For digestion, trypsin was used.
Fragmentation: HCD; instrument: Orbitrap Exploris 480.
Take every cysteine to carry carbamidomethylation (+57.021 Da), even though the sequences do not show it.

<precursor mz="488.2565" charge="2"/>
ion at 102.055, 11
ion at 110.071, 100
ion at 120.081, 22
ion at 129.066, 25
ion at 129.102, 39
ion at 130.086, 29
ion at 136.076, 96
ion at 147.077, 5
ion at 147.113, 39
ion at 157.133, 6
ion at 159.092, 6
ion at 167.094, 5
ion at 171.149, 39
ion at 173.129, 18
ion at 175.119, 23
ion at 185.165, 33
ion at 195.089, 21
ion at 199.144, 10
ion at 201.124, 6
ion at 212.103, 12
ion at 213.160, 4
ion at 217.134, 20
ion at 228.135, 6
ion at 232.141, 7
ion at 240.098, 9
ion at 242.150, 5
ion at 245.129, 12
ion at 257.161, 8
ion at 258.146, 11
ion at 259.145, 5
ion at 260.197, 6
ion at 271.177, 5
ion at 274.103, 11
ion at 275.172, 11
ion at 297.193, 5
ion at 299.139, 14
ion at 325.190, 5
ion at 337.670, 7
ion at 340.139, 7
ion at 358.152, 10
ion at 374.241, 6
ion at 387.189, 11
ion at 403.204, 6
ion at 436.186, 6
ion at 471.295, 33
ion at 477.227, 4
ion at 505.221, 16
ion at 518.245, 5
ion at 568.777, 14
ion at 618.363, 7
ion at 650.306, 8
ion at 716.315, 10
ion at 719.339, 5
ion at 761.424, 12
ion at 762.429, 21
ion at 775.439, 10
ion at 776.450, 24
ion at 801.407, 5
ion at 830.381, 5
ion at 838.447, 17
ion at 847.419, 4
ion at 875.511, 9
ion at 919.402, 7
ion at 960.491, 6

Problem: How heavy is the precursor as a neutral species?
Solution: 974.498 Da; that is (m/z − 1.00728) times 2.

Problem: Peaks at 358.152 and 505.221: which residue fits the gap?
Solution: The residue matching the gap of 147.069 is phenylalanine (F), residue mass 147.068.

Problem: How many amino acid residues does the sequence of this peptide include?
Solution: Length: 9 residues.

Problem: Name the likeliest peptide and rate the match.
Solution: HGYFPGGLK
Estimated confidence: 99%

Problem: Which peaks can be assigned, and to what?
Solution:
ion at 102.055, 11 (?)
ion at 110.071, 100 (imm. H)
ion at 120.081, 22 (imm. F)
ion at 129.066, 25 (?)
ion at 129.102, 39 (y1-H2O)
ion at 130.086, 29 (y1-NH3)
ion at 136.076, 96 (imm. Y)
ion at 147.077, 5 (?)
ion at 147.113, 39 (y1)
ion at 157.133, 6 (?)
ion at 159.092, 6 (?)
ion at 167.094, 5 (a2)
ion at 171.149, 39 (?)
ion at 173.129, 18 (?)
ion at 175.119, 23 (?)
ion at 185.165, 33 (?)
ion at 195.089, 21 (b2)
ion at 199.144, 10 (?)
ion at 201.124, 6 (?)
ion at 212.103, 12 (internal PGG)
ion at 213.160, 4 (?)
ion at 217.134, 20 (internal FP-CO)
ion at 228.135, 6 (internal GGL)
ion at 232.141, 7 (?)
ion at 240.098, 9 (?)
ion at 242.150, 5 (?)
ion at 245.129, 12 (internal FP)
ion at 257.161, 8 (?)
ion at 258.146, 11 (?)
ion at 259.145, 5 (?)
ion at 260.197, 6 (y2)
ion at 271.177, 5 (?)
ion at 274.103, 11 (?)
ion at 275.172, 11 (?)
ion at 297.193, 5 (?)
ion at 299.139, 14 (?)
ion at 325.190, 5 (internal PGGL)
ion at 337.670, 7 (?)
ion at 340.139, 7 (b3-H2O)
ion at 358.152, 10 (b3)
ion at 374.241, 6 (y4)
ion at 387.189, 11 (?)
ion at 403.204, 6 (?)
ion at 436.186, 6 (?)
ion at 471.295, 33 (y5)
ion at 477.227, 4 (a4)
ion at 505.221, 16 (b4)
ion at 518.245, 5 (?)
ion at 568.777, 14 (?)
ion at 618.363, 7 (y6)
ion at 650.306, 8 (?)
ion at 716.315, 10 (b7)
ion at 719.339, 5 (?)
ion at 761.424, 12 (?)
ion at 762.429, 21 (?)
ion at 775.439, 10 (?)
ion at 776.450, 24 (?)
ion at 801.407, 5 (?)
ion at 830.381, 5 (?)
ion at 838.447, 17 (y8)
ion at 847.419, 4 (?)
ion at 875.511, 9 (?)
ion at 919.402, 7 (?)
ion at 960.491, 6 (?)

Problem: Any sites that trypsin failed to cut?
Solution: Zero.

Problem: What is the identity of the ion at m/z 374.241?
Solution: At m/z 374.241: y4, corresponding to the last 4 residues (GGLK), charge 1+.

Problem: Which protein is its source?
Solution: palmitoyl-protein hydrolase (692950, Q2F5Q1), residues 143 to 151.